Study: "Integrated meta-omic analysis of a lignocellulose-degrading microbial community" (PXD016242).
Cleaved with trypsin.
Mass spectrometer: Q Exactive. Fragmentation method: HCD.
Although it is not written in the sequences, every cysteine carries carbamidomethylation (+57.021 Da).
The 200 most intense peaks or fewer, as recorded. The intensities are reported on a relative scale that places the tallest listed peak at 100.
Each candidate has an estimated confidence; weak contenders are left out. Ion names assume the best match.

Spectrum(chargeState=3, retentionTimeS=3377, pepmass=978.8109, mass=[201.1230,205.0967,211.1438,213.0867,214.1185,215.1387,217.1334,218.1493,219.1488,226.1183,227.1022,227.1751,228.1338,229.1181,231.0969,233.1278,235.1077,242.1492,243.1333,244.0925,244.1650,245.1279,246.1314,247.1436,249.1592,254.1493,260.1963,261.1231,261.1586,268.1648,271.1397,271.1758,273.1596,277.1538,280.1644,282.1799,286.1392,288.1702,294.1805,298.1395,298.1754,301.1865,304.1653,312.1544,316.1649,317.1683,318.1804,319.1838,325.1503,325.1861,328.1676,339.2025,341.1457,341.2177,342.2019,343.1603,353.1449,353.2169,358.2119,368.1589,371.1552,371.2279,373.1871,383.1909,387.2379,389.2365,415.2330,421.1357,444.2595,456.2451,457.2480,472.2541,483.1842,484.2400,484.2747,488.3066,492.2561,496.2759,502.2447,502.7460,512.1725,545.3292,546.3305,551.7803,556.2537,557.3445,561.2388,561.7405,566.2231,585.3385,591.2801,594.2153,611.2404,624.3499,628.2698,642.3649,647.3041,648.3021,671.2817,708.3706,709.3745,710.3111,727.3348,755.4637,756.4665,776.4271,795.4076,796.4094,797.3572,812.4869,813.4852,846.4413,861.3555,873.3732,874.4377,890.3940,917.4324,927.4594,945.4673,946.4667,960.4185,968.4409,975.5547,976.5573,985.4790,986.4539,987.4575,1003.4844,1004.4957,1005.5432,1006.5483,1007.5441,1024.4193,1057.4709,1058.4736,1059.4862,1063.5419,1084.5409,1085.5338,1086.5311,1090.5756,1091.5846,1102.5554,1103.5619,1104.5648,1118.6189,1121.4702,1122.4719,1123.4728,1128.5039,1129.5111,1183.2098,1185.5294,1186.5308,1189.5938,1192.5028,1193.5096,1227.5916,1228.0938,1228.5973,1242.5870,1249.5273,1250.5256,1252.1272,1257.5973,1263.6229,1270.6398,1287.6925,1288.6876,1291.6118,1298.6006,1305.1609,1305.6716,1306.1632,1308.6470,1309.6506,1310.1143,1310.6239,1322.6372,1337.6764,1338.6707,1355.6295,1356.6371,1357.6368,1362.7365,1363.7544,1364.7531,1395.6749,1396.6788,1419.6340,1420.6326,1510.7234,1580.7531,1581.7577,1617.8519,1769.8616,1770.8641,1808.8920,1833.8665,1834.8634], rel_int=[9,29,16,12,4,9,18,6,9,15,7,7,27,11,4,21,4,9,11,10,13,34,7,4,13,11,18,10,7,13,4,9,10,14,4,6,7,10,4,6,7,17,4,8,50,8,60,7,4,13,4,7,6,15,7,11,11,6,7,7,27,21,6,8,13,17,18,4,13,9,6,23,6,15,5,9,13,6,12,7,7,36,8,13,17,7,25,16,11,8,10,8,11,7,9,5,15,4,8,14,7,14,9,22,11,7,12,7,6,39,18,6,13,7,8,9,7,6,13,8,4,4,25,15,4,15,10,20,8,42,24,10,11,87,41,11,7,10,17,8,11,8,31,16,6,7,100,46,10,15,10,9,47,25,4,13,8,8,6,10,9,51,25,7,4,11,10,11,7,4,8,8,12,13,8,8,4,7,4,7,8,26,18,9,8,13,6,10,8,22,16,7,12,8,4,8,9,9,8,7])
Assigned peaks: 205.0967 b2, 260.1963 y2, 318.1804 b3, 319.1838 b3+i, 371.2279 y3-H2O, 389.2365 y3, 488.3066 y4, 545.3292 y5, 546.3305 y5+i, 755.4637 y7, 756.4665 y7+i, 812.4869 y8, 813.4852 y8+i, 975.5547 y9, 976.5573 y9+i, 1090.5756 y10, 1091.5846 y10+i, 1227.5916 y23^2, 1228.0938 y23^2+i, 1228.5973 y23^2+2i, 1291.6118 y11-NH3, 1308.6470 y11, 1309.6506 y11+i, 1395.6749 y12, 1396.6788 y12+i, 1580.7531 y14, 1581.7577 y14+i
Rank 1: GFIYPGSEIYGGLANSW[Dioxidation]DYGPLGVELK 85%
Modifications: dioxidation on W17; Theoretical neutral mass: 2933.4123 Da; Matched intensity: 17%; Protein: Glycine--tRNA ligase (glyQS, A3DF15); Neutral mass: 2933.411 Da; Stretches of unproven order: G1-F2, P5-L13, A14-N15, P21-L22, L26-K27